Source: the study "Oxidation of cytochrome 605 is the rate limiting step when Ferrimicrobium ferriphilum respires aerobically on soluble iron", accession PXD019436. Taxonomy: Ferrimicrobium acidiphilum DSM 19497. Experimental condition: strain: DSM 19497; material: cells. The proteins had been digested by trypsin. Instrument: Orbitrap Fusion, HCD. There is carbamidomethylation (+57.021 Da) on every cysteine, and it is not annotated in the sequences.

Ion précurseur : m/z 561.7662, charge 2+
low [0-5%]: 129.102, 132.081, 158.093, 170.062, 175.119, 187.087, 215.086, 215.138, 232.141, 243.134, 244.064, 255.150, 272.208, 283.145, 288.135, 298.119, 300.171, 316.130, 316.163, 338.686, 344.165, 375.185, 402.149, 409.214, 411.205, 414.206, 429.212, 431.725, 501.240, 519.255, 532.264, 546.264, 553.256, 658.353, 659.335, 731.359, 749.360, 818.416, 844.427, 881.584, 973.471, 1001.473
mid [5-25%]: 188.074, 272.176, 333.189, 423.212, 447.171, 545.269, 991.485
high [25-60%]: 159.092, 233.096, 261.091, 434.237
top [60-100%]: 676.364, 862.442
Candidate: MEWIETTGR
Estimated probability: 0.99
Monoisotopic mass: 1121.5175 Da
Precursor mass error: +0.3 ppm
Explained intensity: 89%
Organism: Ferrimicrobium acidiphilum
Measured neutral mass: 1121.518 Da
Order taken from the database: I4-E5
Peak identities: 175.119 y1, 232.141 y2, 333.189 y3, 434.237 y4, 676.364 y6, 338.686 y6(2+), 862.442 y7, 431.725 y7(2+), 991.485 y8, 261.091 b2, 447.171 b3, 158.093 y1-NH3, 316.163 y3-NH3, 545.269 y5-H2O, 658.353 y6-H2O, 659.335 y6-NH3, 844.427 y7-H2O, 423.212 y7-NH3(2+), 973.471 y8-H2O, 233.096 a2, 553.256 parent-NH3(2+), 215.138 internal-IE-CO, 243.134 internal-IE, 272.176 internal-WI-CO, 288.135 internal-EW-CO, 298.119 internal-EW-H2O, 300.171 internal-WI, 316.130 internal-EW, 411.205 internal-EWI-H2O, 429.212 internal-EWI, 159.092 immonium W